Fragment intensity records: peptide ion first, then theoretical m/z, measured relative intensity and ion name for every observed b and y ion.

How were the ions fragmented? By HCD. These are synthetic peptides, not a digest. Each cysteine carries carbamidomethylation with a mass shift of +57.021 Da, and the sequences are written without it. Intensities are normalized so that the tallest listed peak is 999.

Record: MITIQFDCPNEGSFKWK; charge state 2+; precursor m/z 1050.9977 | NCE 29
- 147.11 145 [y(1)]
- 245.13 689 [b(2)]
- 333.19 360 [y(2)]
- 346.18 999 [b(3)]
- 459.26 106 [b(4)]
- 461.29 227 [y(3)]
- 587.32 189 [b(5)]
- 608.36 120 [y(4)]
- 752.41 371 [y(6)]
- 821.87 370 [y(13)^2]
- 849.42 108 [b(7)]
- 878.41 234 [y(14)^2]
- 928.94 406 [y(15)^2]
- 985.48 107 [y(16)^2]
- 1092.55 816 [y(9)]
- 1252.58 708 [y(10)]
- 1349.59 99 [b(11)]
- 1367.60 781 [y(11)]
- 1514.67 917 [y(12)]
- 1642.73 525 [y(13)]
- 1755.82 141 [y(14)]

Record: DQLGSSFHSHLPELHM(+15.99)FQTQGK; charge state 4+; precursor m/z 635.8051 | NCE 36
- 147.11 118 [y(1)]
- 204.13 283 [y(2)]
- 244.09 999 [b(2)]
- 332.19 77 [y(3)]
- 357.18 36 [b(3)]
- 433.24 120 [y(4)]
- 496.73 120 [y(8)^2]
- 553.28 38 [y(9)^2]
- 561.30 37 [y(5)]
- 666.32 97 [y(11)^2]
- 708.37 226 [y(6)]
- 722.87 40 [y(12)^2]
- 728.68 44 [y(19)^3]
- 791.40 195 [y(13)^2]
- 855.40 108 [y(7)]
- 992.46 45 [y(8)]
- 1331.64 104 [y(11)]

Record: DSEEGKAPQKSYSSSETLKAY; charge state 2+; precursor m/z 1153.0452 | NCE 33
- 182.08 59 [y(1)]
- 203.07 289 [b(2)]
- 253.12 47 [y(2)]
- 332.11 370 [b(3)]
- 381.21 643 [y(3)]
- 461.15 309 [b(4)]
- 494.30 54 [y(4)]
- 518.17 192 [b(5)]
- 595.34 50 [y(5)]
- 646.27 215 [b(6)]
- 717.30 999 [b(7)]
- 814.36 41 [b(8)]
- 942.42 97 [b(9)]

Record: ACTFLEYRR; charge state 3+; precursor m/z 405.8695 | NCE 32
- 175.12 299 [y(1)]
- 232.08 105 [b(2)]
- 247.65 261 [y(3)^2]
- 312.17 49 [y(4)^2]
- 331.22 18 [y(2)]
- 333.12 6 [b(3)]
- 368.71 236 [y(5)^2]
- 442.24 465 [y(6)^2]
- 492.77 999 [y(7)^2]
- 494.28 65 [y(3)]
- 572.78 399 [y(8)^2]
- 623.33 66 [y(4)]
- 736.41 77 [y(5)]
- 883.48 21 [y(6)]

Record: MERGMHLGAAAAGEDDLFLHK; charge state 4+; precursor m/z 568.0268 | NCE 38
- 147.11 200 [y(1)]
- 258.15 29 [y(6)^3]
- 284.17 459 [y(2)]
- 329.21 25 [y(5)^2]
- 371.66 264 [b(6)^2]
- 386.72 19 [y(6)^2]
- 397.26 176 [y(3)]
- 417.19 20 [b(3)]
- 428.20 158 [b(7)^2]
- 444.23 28 [y(7)^2]
- 456.71 684 [b(8)^2]
- 492.23 940 [b(9)^2]
- 527.75 999 [b(10)^2]
- 537.27 18 [y(9)^2]
- 544.32 278 [y(4)]
- 563.27 480 [b(11)^2]
- 572.79 19 [y(10)^2]
- 598.79 124 [b(12)^2]
- 599.30 74 [y(17)^3]
- 605.25 113 [b(5)]
- 627.30 118 [b(13)^2]
- 657.41 111 [y(5)]
- 691.82 35 [b(14)^2]
- 742.31 326 [b(6)]
- 749.33 32 [b(15)^2]
- 772.44 87 [y(6)]
- 806.85 76 [b(16)^2]
- 855.40 75 [b(7)]
- 887.46 95 [y(7)]
- 912.42 27 [b(8)]
- 983.45 40 [b(9)]
- 1054.49 25 [b(10)]
- 1073.53 69 [y(9)]
- 1125.53 34 [b(11)]
- 1144.56 32 [y(10)]

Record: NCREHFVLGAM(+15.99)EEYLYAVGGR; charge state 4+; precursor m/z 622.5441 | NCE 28
- 175.12 23 [y(1)]
- 232.14 12 [y(2)]
- 289.16 111 [y(3)]
- 311.67 29 [y(6)^2]
- 368.21 11 [y(7)^2]
- 388.23 143 [y(4)]
- 422.68 7 [b(6)^2]
- 444.54 22 [b(11)^3]
- 459.27 248 [y(5)]
- 472.21 8 [b(7)^2]
- 487.55 57 [b(12)^3]
- 530.57 40 [b(13)^3]
- 557.27 41 [b(9)^2]
- 592.79 97 [b(10)^2]
- 622.33 999 [y(6)]
- 666.30 131 [b(11)^2]
- 697.28 9 [b(5)]
- 730.82 141 [b(12)^2]
- 735.41 115 [y(7)]
- 795.35 317 [b(13)^2]
- 844.35 10 [b(6)]
- 876.88 235 [b(14)^2]
- 898.48 65 [y(8)]
- 933.42 81 [b(15)^2]
- 943.42 21 [b(7)]
- 1014.95 12 [b(16)^2]
- 1050.47 12 [b(17)^2]
- 1056.50 20 [b(8)]
- 1184.56 11 [b(10)]

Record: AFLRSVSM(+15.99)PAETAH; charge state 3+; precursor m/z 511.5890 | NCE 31
- 156.08 791 [y(1)]
- 219.11 164 [b(2)]
- 227.11 169 [y(2)]
- 244.65 11 [b(4)^2]
- 313.15 534 [y(6)^2]
- 328.16 135 [y(3)]
- 332.20 18 [b(3)]
- 337.70 22 [b(6)^2]
- 381.22 29 [b(7)^2]
- 386.67 57 [y(7)^2]
- 454.74 43 [b(8)^2]
- 457.20 212 [y(4)]
- 488.30 28 [b(4)]
- 503.26 35 [b(9)^2]
- 528.24 169 [y(5)]
- 575.33 44 [b(5)]
- 601.29 54 [y(11)^2]
- 625.29 999 [y(6)]
- 657.83 272 [y(12)^2]
- 674.40 213 [b(6)]
- 731.36 35 [y(13)^2]
- 761.43 243 [b(7)]
- 859.36 27 [y(8)]
- 908.47 253 [b(8)]